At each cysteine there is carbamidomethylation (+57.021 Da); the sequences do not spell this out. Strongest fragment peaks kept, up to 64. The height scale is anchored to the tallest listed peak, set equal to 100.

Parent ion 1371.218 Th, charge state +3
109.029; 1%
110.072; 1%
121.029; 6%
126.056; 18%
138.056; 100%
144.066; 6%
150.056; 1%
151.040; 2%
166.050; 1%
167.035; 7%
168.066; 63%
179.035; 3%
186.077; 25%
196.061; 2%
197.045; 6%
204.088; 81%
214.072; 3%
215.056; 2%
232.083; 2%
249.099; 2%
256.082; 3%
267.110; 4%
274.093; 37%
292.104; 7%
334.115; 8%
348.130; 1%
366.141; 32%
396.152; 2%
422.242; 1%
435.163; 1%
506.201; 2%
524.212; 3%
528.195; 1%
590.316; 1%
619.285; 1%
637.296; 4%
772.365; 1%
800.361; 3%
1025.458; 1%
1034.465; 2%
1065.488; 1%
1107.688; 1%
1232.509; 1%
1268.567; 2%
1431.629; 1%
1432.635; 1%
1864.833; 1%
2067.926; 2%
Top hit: EHEGAIYPDN[Glycan:HexNAc5Hex4NeuAc2]TTDFQK picked at isotope +1 (prob. 0.90)
Molecular formula: C167H256N28O91; Intensity explained: 84%; Bond coverage: 6 of 15; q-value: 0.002; Protein match: Ceruloplasmin (CP, F6PQ46); Protein positions: 128-143; Organism: Equus caballus
Ion assignments:
110.072: imm(H)
138.056: oxonium HexNAc fragment
144.066: oxonium HexNAc fragment
168.066: oxonium HexNAc-2H2O
186.077: oxonium HexNAc-H2O
204.088: oxonium HexNAc
249.099: b2-H2O
267.110: b2
274.093: oxonium NeuAc-H2O
292.104: oxonium NeuAc
366.141: oxonium HexHexNAc
396.152: b3
422.242: y3
435.163: b4-H2O
506.201: b5-H2O
524.212: b5
528.195: oxonium Hex2HexNAc
619.285: b6-H2O
637.296: b6
772.365: a7
800.361: b7
1034.465: Y1 2+
1065.488: y9
1864.833: Y0
2067.926: Y1

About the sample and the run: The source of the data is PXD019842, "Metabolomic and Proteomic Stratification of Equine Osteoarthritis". Biological source: Equus caballus. For digestion, trypsin was used. Instrument | Q Exactive.